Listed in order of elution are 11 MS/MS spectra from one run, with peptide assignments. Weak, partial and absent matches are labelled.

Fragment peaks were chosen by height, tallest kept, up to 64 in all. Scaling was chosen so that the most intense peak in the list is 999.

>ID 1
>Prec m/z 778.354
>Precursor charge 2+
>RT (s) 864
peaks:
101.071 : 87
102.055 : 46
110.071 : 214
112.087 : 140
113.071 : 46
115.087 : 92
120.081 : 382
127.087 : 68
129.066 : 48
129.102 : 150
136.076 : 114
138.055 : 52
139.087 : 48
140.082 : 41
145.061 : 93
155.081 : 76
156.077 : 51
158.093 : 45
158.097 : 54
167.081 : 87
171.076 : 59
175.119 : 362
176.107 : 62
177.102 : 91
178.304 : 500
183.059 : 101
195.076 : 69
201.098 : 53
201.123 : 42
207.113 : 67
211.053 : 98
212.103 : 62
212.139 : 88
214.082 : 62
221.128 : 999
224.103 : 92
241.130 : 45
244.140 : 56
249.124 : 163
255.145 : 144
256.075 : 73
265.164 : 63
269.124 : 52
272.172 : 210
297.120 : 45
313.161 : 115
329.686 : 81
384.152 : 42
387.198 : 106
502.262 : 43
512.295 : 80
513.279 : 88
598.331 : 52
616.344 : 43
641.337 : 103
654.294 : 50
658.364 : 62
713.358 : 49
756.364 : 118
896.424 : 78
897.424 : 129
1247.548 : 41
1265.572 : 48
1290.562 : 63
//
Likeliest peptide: TFSGSSTDDETRPR (very likely)
Modified residues: none
Bonds covered: 4 of 13
Protein: N-myc downstream regulated (O3P69_004730, A0AAW0UAY8)
Position in protein: 305-318
Species: Scylla paramamosain
Fragment ions: {"175.119": "y1 +R", "272.172": "y2 +P", "658.364": "y5 +ETR", "654.294": "y12^2+", "249.124": "b2 +TF", "158.093": "y1-NH3", "255.145": "y2-NH3", "512.295": "y4-NH3", "641.337": "y5-NH3", "756.364": "y6-NH3", "1290.562": "y12-NH3", "221.128": "a2", "387.198": "int(ETR)", "102.055": "immonium E", "112.087": "immonium R-NH3", "120.081": "immonium F"}

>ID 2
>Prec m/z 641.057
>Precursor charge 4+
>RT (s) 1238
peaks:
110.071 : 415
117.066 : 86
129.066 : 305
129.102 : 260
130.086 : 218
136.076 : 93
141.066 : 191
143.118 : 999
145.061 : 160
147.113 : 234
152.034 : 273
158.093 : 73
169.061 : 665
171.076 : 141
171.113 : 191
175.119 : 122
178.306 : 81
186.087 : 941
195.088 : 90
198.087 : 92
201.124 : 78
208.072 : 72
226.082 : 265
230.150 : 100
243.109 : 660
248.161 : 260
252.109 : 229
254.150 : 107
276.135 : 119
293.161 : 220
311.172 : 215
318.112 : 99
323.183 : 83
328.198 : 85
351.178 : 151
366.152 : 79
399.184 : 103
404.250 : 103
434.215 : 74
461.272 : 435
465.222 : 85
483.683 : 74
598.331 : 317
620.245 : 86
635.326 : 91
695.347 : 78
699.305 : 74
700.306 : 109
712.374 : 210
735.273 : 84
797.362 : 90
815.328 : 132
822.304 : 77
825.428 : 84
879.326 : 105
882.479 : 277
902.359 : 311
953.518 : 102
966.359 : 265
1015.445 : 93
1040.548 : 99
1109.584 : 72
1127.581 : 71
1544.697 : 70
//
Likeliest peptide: GQGISGSDM(ox)NRSDLSSAGLNHGGVTK (very likely)
Modified residues: oxidation on M9
Bonds covered: 12 of 25
Protein: Uncharacterized protein (O3P69_002395, A0AAW0V6V9)
Position in protein: 114-139
Species: Scylla paramamosain
Fragment ions: {"147.113": "y1 +K", "248.161": "y2 +T", "404.250": "y4 +GV", "461.272": "y5 +G", "598.331": "y6 +H", "712.374": "y7 +N", "882.479": "y9 +GL", "953.518": "y10 +A", "1040.548": "y11 +S", "1127.581": "y12 +S", "186.087": "b2 +GQ", "243.109": "b3 +G", "129.102": "y1-H2O", "130.086": "y1-NH3", "230.150": "y2-H2O", "695.347": "y7-NH3", "169.061": "b2-NH3", "226.082": "b3-NH3", "1544.697": "b16-CH4SO", "158.093": "a2", "117.066": "int(SG-CO)", "129.066": "int(AG)", "143.118": "int(GI-CO)", "145.061": "int(SG)", "171.113": "int(GI)", "195.088": "int(HG)", "201.124": "int(IS)", "252.109": "int(NH)", "351.178": "int(HGGV)", "366.152": "int(NHGG)", "110.071": "immonium H"}

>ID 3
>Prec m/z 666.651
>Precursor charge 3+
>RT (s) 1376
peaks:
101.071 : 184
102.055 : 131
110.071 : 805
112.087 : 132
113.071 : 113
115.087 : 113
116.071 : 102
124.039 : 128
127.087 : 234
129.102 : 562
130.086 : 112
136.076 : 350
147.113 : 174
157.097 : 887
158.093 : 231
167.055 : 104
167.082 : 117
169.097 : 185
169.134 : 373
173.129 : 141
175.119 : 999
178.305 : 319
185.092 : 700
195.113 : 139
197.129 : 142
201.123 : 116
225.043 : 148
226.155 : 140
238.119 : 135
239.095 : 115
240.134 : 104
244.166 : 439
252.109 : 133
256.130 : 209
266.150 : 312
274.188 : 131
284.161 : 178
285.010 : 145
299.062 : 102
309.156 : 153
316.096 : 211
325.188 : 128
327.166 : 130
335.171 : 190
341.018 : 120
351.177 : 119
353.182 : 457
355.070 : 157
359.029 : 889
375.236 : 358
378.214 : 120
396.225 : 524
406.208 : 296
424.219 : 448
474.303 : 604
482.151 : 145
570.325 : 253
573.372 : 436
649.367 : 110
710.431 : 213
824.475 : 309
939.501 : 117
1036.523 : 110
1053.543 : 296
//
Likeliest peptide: SPVQGM(ox)DDVNDNHVVTVR (near certain)
Modified residues: oxidation on M6
Bonds covered: 11 of 17
Protein: 5'-3' exoribonuclease 2 homolog (O3P69_002775, A0AAW0UR47)
Position in protein: 724-741
Species: Scylla paramamosain
Fragment ions: {"175.119": "y1 +R", "274.188": "y2 +V", "375.236": "y3 +T", "474.303": "y4 +V", "573.372": "y5 +V", "710.431": "y6 +H", "824.475": "y7 +N", "939.501": "y8 +D", "1053.543": "y9 +N", "185.092": "b2 +SP", "284.161": "b3 +V", "158.093": "y1-NH3", "1036.523": "y9-NH3", "167.082": "b2-H2O", "266.150": "b3-H2O", "157.097": "a2", "169.134": "int(PV-CO)", "173.129": "int(VT-CO)", "197.129": "int(PV)", "201.123": "int(VT)", "252.109": "int(NH)", "325.188": "int(PVQ)", "351.177": "int(NHV)", "101.071": "immonium Q", "110.071": "immonium H", "112.087": "immonium R-NH3"}

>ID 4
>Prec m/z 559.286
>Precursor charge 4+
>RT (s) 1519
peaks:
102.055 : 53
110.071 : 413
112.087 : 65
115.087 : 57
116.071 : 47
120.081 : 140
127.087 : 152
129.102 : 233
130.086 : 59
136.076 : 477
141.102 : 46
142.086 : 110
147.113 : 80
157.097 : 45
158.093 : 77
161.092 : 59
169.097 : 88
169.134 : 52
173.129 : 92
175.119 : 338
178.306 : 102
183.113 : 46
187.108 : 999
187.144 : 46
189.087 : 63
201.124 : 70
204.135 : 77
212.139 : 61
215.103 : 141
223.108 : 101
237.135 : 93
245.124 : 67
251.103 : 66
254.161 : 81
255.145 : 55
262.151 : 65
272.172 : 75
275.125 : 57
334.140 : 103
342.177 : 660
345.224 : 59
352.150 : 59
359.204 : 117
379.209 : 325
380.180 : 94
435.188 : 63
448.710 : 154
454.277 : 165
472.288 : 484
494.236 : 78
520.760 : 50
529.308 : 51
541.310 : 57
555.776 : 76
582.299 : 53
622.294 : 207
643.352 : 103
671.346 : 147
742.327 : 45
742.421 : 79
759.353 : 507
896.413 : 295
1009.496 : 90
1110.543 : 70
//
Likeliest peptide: TSRPGTAVVYDNDHKFELGK (toss-up)
Fragment ions: {"147.113": "y1 +K", "204.135": "y2 +G", "189.087": "b2 +TS", "671.346": "b7", "129.102": "y1-H2O", "130.086": "y1-NH3", "187.108": "y2-NH3", "582.299": "b6-H2O", "161.092": "a2", "643.352": "a7", "102.055": "immonium E", "110.071": "immonium H", "112.087": "immonium R-NH3", "120.081": "immonium F", "136.076": "immonium Y"}
Likely also present: DVTSYTLHHQDGFR (3+, m/z 559.27): y1 175.119, b2 215.103, y3 379.209, y4 494.236, y5 622.294, y6 759.353, y7 896.413, y8 1009.496, y9 1110.543

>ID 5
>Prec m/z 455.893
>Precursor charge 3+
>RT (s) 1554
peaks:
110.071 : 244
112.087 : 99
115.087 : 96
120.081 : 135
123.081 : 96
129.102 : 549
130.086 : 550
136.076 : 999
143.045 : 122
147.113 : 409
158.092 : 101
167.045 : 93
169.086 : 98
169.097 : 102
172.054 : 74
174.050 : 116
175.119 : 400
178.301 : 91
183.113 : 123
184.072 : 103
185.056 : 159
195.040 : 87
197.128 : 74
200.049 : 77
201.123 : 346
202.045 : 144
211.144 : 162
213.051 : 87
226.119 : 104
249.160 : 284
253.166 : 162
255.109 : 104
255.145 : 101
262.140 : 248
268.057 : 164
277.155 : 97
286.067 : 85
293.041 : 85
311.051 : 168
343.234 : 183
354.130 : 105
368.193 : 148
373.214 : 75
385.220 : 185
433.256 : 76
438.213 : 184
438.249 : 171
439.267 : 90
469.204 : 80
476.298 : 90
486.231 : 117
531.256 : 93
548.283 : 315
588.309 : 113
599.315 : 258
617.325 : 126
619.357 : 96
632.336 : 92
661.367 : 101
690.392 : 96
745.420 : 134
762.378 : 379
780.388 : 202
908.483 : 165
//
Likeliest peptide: NDDIYLRDVDK (near certain)
Modified residues: none
Bonds covered: 5 of 10
Protein: Cryptocyanin (O3P69_003807, A0AAW0UFM7)
Position in protein: 313-323
Species: Scylla paramamosain
Fragment ions: {"147.113": "y1 +K", "262.140": "y2 +D", "632.336": "y5 +RDV", "745.420": "y6 +L", "373.214": "y6^2+", "908.483": "y7 +Y", "129.102": "y1-H2O", "130.086": "y1-NH3", "213.051": "b2-NH3", "385.220": "int(LRD)", "433.256": "int(YLR)", "486.231": "int(RDVD)", "548.283": "int(YLRD)", "112.087": "immonium R-NH3", "136.076": "immonium Y"}

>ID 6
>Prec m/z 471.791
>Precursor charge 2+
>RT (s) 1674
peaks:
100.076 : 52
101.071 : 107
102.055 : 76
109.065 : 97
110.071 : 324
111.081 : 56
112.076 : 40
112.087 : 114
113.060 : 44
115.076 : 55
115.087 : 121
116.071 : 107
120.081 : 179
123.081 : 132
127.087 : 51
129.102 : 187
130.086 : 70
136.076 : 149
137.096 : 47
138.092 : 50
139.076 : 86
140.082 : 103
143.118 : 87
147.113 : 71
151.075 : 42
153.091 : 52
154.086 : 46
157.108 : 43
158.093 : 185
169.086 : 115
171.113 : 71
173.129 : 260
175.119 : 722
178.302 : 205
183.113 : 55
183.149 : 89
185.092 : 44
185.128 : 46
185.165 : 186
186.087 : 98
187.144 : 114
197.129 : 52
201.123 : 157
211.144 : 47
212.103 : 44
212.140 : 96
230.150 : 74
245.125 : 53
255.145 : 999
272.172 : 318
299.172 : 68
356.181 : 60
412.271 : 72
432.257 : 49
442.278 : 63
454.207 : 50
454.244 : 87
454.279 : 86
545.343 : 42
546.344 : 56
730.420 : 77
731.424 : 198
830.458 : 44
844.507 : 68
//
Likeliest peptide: VLGQLAVSR (near certain)
Modified residues: none
Bonds covered: 4 of 8
Protein: PPM-type phosphatase domain-containing protein (O3P69_003117, A0AAW0UJC7)
Position in protein: 297-305
Species: Scylla paramamosain
Fragment ions: {"175.119": "y1 +R", "432.257": "y4 +AVS", "545.343": "y5 +L", "730.420": "y7 +GQ", "157.108": "y1-H2O", "158.093": "y1-NH3", "245.125": "y2-NH3", "185.165": "a2", "101.071": "immonium Q", "112.087": "immonium R-NH3"}

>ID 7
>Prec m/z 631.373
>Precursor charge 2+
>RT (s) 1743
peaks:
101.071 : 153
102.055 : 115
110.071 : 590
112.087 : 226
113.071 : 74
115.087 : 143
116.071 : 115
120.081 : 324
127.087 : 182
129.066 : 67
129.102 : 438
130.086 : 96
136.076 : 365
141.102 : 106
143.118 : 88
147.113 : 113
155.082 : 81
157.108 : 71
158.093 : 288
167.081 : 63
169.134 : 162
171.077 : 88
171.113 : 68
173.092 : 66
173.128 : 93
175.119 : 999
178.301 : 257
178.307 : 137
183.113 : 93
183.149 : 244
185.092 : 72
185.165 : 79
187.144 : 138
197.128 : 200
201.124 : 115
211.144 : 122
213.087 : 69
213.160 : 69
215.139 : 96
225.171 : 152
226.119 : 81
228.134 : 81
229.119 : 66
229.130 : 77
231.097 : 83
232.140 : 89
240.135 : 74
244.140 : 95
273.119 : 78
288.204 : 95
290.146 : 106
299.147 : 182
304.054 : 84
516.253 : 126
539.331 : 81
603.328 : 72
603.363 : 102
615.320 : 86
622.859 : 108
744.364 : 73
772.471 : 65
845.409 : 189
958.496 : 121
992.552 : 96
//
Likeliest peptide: RLGYLLTAQAR (very likely)
Modified residues: none
Bonds covered: 4 of 10
Protein: Microtubule-actin cross-linking factor 1 (O3P69_011965, A0AAW0SK90)
Position in protein: 4344-4354
Species: Scylla paramamosain
Fragment ions: {"175.119": "y1 +R", "772.471": "y7", "992.552": "y9 +GY", "603.363": "b5", "157.108": "y1-H2O", "158.093": "y1-NH3", "229.130": "y2-NH3", "622.859": "precursor-NH3^2+", "101.071": "immonium Q", "112.087": "immonium R-NH3", "136.076": "immonium Y"}

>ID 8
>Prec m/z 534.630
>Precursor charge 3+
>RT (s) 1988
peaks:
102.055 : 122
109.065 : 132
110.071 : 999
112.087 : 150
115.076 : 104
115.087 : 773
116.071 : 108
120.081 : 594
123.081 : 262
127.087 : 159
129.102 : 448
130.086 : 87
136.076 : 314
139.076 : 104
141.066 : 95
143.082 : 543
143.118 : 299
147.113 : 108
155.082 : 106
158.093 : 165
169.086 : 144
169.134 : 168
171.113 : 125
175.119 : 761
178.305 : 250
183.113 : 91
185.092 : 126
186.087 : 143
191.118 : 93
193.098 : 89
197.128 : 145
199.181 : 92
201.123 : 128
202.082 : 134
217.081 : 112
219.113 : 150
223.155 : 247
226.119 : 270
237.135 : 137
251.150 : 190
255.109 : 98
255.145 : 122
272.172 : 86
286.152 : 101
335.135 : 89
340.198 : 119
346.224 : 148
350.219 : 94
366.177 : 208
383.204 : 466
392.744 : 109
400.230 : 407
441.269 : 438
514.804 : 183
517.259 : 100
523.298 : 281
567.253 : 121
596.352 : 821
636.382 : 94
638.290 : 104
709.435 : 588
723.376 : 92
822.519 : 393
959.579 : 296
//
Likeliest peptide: AAANSEVHILPVPQR (near certain)
Modified residues: none
Bonds covered: 7 of 14
Protein: Reelin (O3P69_014024, A0AAW0SRQ4)
Position in protein: 427-441
Species: Scylla paramamosain
Fragment ions: {"175.119": "y1 +R", "400.230": "y3 +PQ", "596.352": "y5 +PV", "709.435": "y6 +L", "822.519": "y7 +I", "959.579": "y8 +H", "143.082": "b2 +AA", "158.093": "y1-NH3", "286.152": "y2-NH3", "383.204": "y3-NH3", "115.087": "a2", "169.134": "int(PV-CO)", "186.087": "int(AN)", "197.128": "int(PV)", "202.082": "int(NS)", "217.081": "int(SE)", "223.155": "int(HI-CO)", "226.119": "int(PQ)", "237.135": "int(VH)", "251.150": "int(HI)", "350.219": "int(VHI)", "366.177": "int(EVH)", "102.055": "immonium E", "110.071": "immonium H", "112.087": "immonium R-NH3"}

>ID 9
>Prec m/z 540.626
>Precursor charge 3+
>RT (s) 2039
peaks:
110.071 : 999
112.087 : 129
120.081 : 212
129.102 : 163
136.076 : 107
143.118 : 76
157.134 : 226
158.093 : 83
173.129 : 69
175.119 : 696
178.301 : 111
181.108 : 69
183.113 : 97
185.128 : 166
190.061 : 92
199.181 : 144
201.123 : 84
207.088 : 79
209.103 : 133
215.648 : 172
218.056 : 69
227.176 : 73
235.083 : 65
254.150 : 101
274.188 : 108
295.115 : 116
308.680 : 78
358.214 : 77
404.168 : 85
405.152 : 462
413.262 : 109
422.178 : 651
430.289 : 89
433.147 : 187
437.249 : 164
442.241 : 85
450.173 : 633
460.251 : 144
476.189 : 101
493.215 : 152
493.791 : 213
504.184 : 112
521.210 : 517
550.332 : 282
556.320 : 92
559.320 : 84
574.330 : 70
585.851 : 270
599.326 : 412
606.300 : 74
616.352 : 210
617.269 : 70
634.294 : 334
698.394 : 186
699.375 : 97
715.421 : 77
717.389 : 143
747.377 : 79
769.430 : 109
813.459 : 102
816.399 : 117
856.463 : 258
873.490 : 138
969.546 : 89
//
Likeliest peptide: (pyro)-QSNHALLSAVGEVRR (near certain)
Modified residues: cyclisation to pyroglutamate on the N-terminus
Bonds covered: 8 of 14
Protein: Vinculin (O3P69_016354, A0AAW0TDW0)
Position in protein: 712-726
Species: Scylla paramamosain
Fragment ions: {"175.119": "y1 +R", "430.289": "y3 +VR", "215.648": "y3^2+", "616.352": "y5 +GE", "308.680": "y5^2+", "715.421": "y6 +V", "358.214": "y6^2+", "873.490": "y8 +SA", "437.249": "y8^2+", "493.791": "y9^2+ +L", "550.332": "y10^2+ +L", "585.851": "y11^2+ +A", "450.173": "b4", "521.210": "b5 +A", "634.294": "b6 +L", "747.377": "b7 +L", "158.093": "y1-NH3", "413.262": "y3-NH3", "599.326": "y5-NH3", "698.394": "y6-NH3", "769.430": "y7-NH3", "856.463": "y8-NH3", "969.546": "y9-NH3", "433.147": "b4-NH3", "504.184": "b5-NH3", "617.269": "b6-NH3", "816.399": "b8-H2O", "422.178": "a4", "493.215": "a5", "606.300": "a6", "157.134": "int(AL-CO)", "173.129": "int(LS-CO)", "181.108": "int(HA-CO)", "183.113": "int(LS-H2O)", "185.128": "int(AL)", "199.181": "int(LL-CO)", "201.123": "int(LS)", "209.103": "int(HA)", "227.176": "int(LL)", "442.241": "int(GEVR)", "110.071": "immonium H", "112.087": "immonium R-NH3"}

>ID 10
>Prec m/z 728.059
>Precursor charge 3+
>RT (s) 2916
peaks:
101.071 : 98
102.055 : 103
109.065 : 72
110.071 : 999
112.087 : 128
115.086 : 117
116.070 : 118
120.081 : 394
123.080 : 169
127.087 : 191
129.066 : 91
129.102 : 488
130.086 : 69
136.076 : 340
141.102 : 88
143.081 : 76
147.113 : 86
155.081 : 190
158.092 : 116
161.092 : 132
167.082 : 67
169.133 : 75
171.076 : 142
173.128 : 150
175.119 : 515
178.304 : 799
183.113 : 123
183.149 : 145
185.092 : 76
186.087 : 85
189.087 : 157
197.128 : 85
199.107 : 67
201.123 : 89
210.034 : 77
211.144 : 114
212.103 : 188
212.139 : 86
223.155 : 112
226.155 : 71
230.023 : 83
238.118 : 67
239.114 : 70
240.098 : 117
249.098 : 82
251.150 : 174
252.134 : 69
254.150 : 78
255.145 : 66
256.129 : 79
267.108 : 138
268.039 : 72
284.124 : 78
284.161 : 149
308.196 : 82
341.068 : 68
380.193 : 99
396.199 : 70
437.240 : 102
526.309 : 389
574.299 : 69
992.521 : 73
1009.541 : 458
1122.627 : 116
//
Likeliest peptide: TSLAGGPPLEHLPSALDLHTR (very likely)
Modified residues: none
Bonds covered: 5 of 20
Protein: Chitin-binding type-4 domain-containing protein (O3P69_002488, A0AAW0UNA1)
Position in protein: 202-222
Species: Scylla paramamosain
Fragment ions: {"175.119": "y1 +R", "526.309": "y4 +LHT", "1009.541": "y9", "1122.627": "y10 +L", "189.087": "b2 +TS", "158.092": "y1-NH3", "396.199": "y3-NH3", "255.145": "y4-NH3^2+", "992.521": "y9-NH3", "171.076": "b2-H2O", "284.161": "b3-H2O", "161.092": "a2", "186.087": "int(AGG)", "212.103": "int(GGP)", "238.118": "int(PSA-H2O)", "252.134": "int(GPP)", "256.129": "int(PSA)", "308.196": "int(PPL)", "380.193": "int(LEH)", "437.240": "int(PPLE)", "574.299": "int(PPLEH)", "102.055": "immonium E", "110.071": "immonium H", "112.087": "immonium R-NH3"}

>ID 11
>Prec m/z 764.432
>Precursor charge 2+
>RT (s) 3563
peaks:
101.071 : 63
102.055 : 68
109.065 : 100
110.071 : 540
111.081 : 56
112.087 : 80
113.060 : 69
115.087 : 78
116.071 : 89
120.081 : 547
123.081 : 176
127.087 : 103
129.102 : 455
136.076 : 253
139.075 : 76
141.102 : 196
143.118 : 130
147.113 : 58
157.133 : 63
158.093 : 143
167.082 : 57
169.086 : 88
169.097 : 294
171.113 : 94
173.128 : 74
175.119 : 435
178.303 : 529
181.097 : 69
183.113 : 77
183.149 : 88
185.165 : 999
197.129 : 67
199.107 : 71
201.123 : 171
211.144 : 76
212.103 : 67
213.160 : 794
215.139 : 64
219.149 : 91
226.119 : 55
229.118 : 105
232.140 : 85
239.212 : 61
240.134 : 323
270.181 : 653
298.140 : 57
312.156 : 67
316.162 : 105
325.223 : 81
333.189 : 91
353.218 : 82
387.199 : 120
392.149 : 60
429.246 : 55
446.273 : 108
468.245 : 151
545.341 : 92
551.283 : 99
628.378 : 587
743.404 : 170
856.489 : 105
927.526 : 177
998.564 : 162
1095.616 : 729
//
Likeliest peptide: LVGVPAALDM(ox)VLTGR (near certain)
Modified residues: oxidation on M10
Bonds covered: 7 of 14
Protein: Trifunctional enzyme subunit alpha, mitochondrial (O3P69_019337, A0AAW0SVH0)
Position in protein: 187-201
Species: Scylla paramamosain
Fragment ions: {"175.119": "y1 +R", "232.140": "y2 +G", "333.189": "y3 +T", "446.273": "y4 +L", "545.341": "y5 +V", "213.160": "b2 +LV", "270.181": "b3 +G", "158.093": "y1-NH3", "316.162": "y3-NH3", "429.246": "y4-NH3", "628.378": "y6-CH4SO", "743.404": "y7-CH4SO", "856.489": "y8-CH4SO", "927.526": "y9-CH4SO", "998.564": "y10-CH4SO", "1095.616": "y11-CH4SO", "185.165": "a2", "240.134": "int(PAA)", "353.218": "int(VGVP)", "468.245": "int(PAALD)", "112.087": "immonium R-NH3"}

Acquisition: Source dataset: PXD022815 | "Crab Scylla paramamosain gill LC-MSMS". Sample from Scylla paramamosain. The protein sample was treated with trypsin for digestion. Precursors were fragmented using HCD; instrument: Orbitrap Fusion Lumos.